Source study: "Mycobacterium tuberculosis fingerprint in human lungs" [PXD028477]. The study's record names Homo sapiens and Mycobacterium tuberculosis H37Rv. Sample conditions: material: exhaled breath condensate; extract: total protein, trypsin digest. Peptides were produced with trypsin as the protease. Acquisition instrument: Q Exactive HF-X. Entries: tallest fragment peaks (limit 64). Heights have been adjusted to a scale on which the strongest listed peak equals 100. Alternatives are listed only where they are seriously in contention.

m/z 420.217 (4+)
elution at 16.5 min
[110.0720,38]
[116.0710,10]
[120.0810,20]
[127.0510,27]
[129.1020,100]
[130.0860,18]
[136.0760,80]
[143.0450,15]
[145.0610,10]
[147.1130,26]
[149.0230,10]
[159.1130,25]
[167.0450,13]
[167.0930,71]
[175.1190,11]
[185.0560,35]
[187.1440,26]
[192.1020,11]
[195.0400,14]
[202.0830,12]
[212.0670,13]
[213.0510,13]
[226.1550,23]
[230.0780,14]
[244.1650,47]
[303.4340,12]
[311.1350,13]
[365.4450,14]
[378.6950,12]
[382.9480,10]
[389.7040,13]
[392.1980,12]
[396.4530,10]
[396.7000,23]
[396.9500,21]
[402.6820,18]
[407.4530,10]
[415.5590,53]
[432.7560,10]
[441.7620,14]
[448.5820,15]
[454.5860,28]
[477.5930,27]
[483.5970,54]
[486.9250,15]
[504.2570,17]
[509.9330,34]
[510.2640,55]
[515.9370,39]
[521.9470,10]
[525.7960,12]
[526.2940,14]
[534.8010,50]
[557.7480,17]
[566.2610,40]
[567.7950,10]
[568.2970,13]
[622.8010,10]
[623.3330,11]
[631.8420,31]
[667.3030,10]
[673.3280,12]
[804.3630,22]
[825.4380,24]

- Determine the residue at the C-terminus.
  The residue is lysine (K).

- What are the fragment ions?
  - 147.1130: y1 +K
- 244.1650: y2 +P
- 441.7620: y7++
- 534.8010: y8++ +W
- 631.8420: y9++ +H(+57.02)
- 454.5860: y10+++ +V
- 483.5970: y11+++ +S
- 230.0780: b2 +DN
- 129.1020: y1-H2O
- 130.0860: y1-NH3
- 226.1550: y2-H2O
- 432.7560: y7-H2O++
- 525.7960: y8-H2O++
- 623.3330: y9-NH3++
- 212.0670: b2-H2O
- 213.0510: b2-NH3
- 202.0830: a2
- 110.0720: imm(H)
- 526.2940: y8-H2O++ M+1

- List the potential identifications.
  1) DNSVH(+57.02)WERPQKPK - 90%

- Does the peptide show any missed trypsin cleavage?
  No missed cleavages.

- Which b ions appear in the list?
  b2.

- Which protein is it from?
  Alpha-2-macroglobulin (A2M, P01023, Homo sapiens), residues 1178 to 1190.

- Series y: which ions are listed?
  y1, y2, y7, y8, y9, y10 and y11.